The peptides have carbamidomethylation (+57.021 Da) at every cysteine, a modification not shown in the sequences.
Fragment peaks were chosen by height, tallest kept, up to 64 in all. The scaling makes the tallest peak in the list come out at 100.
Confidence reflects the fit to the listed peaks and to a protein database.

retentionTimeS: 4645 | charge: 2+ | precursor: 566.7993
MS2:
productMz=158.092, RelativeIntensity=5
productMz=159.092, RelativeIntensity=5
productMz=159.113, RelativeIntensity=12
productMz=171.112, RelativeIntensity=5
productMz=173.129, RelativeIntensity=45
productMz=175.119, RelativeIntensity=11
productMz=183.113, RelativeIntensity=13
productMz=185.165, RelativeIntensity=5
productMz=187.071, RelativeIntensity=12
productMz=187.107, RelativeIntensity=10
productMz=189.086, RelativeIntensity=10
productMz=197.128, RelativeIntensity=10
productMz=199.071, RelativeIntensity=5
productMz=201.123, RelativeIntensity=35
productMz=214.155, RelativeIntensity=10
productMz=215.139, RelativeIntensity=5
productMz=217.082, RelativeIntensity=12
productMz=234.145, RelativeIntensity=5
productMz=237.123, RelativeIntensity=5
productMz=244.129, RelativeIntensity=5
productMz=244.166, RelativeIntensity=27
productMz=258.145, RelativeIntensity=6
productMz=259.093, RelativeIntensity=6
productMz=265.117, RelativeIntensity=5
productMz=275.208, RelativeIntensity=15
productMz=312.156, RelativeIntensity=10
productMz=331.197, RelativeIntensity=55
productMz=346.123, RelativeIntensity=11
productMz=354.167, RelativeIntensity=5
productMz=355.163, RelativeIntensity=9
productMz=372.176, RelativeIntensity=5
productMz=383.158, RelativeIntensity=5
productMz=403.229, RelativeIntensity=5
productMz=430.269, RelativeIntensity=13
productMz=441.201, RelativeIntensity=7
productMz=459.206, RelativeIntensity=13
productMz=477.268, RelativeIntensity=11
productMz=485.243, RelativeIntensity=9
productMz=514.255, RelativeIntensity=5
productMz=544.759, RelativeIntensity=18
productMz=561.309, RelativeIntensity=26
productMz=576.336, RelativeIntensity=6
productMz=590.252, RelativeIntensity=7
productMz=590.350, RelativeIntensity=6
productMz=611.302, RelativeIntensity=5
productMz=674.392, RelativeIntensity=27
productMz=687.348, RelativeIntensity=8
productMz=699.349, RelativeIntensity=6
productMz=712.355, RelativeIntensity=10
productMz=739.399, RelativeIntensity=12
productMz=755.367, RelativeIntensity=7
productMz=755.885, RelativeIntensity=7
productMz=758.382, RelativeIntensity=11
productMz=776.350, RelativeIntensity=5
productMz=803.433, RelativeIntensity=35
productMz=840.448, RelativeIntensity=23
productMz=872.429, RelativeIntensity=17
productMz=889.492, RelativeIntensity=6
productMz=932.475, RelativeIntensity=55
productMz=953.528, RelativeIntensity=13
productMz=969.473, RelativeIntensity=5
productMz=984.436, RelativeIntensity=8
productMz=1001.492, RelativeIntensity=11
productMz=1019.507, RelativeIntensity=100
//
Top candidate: ISEELMVSPK (prob. 99%)
PTMs: none
Calculated mass: 1131.5846 Da
Explained intensity: 62%
Backbone bonds with an ion: 8 of 9
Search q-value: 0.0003
Protein match: Malate dehydrogenase 1 (mdh1, O67655)
Species: Aquifex aeolicus
Precursor neutral mass: 1131.584 Da
Ion assignments: 244.166 = y2, 331.197 = y3, 430.269 = y4, 561.309 = y5, 674.392 = y6, 803.433 = y7, 932.475 = y8, 1019.507 = y9, 201.123 = b2, 459.206 = b4, 1001.492 = y9-18, 183.113 = b2-18, 312.156 = b3-18, 441.201 = b4-18, 173.129 = a2, 159.113 = internal VS-28, 187.107 = internal VS, 189.086 = internal SE-28, 199.071 = internal SE-18, 217.082 = internal SE, 259.093 = internal EE, 346.123 = internal SEE, 354.167 = internal EEL-18, 372.176 = internal EEL

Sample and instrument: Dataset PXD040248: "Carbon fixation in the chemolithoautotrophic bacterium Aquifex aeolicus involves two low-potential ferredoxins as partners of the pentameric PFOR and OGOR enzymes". The sample originates from Aquifex aeolicus. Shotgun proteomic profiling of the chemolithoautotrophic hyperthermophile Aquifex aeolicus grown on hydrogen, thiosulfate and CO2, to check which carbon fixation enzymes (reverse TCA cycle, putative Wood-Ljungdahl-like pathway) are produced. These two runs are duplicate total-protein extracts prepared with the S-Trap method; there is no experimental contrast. Sample details: strain: VF5; material: cells; medium: SME mineral medium with thiosulfate under H2/CO2; time: late exponential phase; extract: total protein extract (5% SDS), S-Trap digestion. Digestion enzyme: trypsin. Fragmentation was carried out by HCD, with Q Exactive as the instrument.